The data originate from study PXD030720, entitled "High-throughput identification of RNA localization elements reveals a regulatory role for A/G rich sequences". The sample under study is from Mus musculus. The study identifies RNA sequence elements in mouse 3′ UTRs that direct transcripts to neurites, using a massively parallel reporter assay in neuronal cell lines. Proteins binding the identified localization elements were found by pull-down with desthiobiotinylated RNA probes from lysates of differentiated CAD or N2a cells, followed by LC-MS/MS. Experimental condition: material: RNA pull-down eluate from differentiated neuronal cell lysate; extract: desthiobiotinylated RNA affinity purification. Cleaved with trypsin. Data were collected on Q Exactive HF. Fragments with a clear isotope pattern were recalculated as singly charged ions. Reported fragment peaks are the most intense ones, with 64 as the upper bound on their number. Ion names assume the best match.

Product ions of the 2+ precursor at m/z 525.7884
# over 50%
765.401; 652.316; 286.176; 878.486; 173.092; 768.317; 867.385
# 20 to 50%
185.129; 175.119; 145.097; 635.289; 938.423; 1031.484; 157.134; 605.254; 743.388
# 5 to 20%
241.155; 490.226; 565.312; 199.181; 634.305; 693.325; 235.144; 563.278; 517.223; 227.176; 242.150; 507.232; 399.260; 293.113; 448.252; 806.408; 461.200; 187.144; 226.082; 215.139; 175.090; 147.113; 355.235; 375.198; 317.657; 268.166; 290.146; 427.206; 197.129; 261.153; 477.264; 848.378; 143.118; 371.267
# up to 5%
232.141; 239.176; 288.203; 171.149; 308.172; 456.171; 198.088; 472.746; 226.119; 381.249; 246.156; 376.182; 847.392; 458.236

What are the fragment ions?
175.119 (y1 +R) | 290.146 (y2 +D) | 427.206 (y3 +H) | 652.316 (y5 +QP) | 765.401 (y6 +L) | 878.486 (y7 +L) | 173.092 (b2 +TA) | 286.176 (b3 +L) | 399.260 (b4 +L) | 507.232 (y4-NH3) | 634.305 (y5-H2O) | 635.289 (y5-NH3) | 317.657 (y5-H2O²⁺) | 268.166 (b3-H2O) | 381.249 (b4-H2O) | 145.097 (a2) | 371.267 (a4) | 157.134 (int(AL-CO)) | 185.129 (int(AL)) | 199.181 (int(LL-CO)) | 226.119 (int(QP)) | 227.176 (int(LL)) | 242.150 (int(LQ)) | 355.235 (int(LLQ))

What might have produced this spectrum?
  TALLQPHDR [99%]